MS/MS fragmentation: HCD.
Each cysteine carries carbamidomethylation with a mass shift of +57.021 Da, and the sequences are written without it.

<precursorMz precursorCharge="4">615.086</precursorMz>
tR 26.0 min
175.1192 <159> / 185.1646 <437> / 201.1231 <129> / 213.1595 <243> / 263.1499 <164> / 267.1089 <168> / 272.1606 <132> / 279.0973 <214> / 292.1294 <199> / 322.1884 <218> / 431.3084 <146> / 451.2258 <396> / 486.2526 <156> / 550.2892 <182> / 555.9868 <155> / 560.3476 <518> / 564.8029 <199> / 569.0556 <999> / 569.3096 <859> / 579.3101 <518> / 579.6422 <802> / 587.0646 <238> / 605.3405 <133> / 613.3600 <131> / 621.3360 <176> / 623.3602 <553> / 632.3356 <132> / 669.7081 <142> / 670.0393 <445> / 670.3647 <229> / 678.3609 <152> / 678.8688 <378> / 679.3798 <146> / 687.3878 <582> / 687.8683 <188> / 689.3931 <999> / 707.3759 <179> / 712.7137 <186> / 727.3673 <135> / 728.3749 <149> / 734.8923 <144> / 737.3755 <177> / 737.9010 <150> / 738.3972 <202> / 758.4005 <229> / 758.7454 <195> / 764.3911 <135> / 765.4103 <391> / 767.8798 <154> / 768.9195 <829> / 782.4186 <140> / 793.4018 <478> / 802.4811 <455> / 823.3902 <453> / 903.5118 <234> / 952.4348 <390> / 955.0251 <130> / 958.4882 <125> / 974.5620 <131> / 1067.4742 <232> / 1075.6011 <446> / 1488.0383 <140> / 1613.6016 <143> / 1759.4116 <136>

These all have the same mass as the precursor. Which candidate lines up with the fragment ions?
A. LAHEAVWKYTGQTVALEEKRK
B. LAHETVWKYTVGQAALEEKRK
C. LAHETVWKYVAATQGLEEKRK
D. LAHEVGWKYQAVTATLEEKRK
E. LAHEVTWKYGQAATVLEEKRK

D fits best. b and y ions matched: 10 for A, 10 for B, 10 for C, 17 for D and 12 for E.

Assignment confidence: 99%
Matched peaks: 272.1606 [int. AVT]; 322.1884 [b3]; 431.3084 [y3]; 451.2258 [b4]; 550.2892 [b5]; 560.3476 [y4]; 569.0556 [y19++++]; 569.3096 [y19++++ isotope]; 623.3602 [y11++]; 669.7081 [y17+++]; 678.8688 [y12-NH3++]; 687.3878 [y12++]; 689.3931 [y5]; 712.7137 [y18+++]; 758.4005 [y19+++]; 768.9195 [y13++]; 793.4018 [b7]; 802.4811 [y6]; 903.5118 [y7]; 974.5620 [y8]; 1075.6011 [y9]